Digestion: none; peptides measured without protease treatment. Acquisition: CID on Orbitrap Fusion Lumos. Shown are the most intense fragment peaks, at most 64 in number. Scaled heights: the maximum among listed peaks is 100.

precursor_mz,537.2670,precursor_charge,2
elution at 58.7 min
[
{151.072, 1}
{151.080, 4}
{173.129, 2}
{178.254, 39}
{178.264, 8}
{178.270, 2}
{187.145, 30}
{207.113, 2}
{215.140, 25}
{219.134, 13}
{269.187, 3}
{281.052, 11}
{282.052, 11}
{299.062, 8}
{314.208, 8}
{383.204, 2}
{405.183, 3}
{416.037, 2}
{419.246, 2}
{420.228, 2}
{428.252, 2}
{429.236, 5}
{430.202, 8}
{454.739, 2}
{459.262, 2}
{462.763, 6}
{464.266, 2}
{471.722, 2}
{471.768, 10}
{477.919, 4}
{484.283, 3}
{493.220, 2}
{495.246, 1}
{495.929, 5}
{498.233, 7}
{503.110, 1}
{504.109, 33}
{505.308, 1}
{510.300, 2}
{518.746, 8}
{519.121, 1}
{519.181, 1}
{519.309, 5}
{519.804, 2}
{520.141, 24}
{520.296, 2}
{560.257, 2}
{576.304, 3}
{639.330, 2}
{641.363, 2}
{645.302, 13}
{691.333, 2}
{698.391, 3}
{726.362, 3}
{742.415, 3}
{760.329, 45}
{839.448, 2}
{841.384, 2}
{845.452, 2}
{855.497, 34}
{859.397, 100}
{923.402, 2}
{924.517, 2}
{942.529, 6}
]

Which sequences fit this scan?
TLVDFDNHL
Estimated probability: 0.99

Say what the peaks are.
187.145: a2, 215.140: b2, 314.208: b3, 383.204: y3, 429.236: b4, 430.202: y7(2+), 471.722: b8(2+), 498.233: y4, 576.304: b5, 645.302: y5, 691.333: b6, 760.329: y6, 841.384: y7-18, 859.397: y7

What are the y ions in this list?
y3, y4, y5, y6 and y7.

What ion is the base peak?
At m/z 859.397 the ion is y7, which denotes the last 7 residues (VDFDNHL), charge 1+.

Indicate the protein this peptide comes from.
ER membrane protein complex subunit 8 (EMC8, O43402), residues 182 to 190.

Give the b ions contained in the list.
b2, b3, b4, b5, b6 and b8.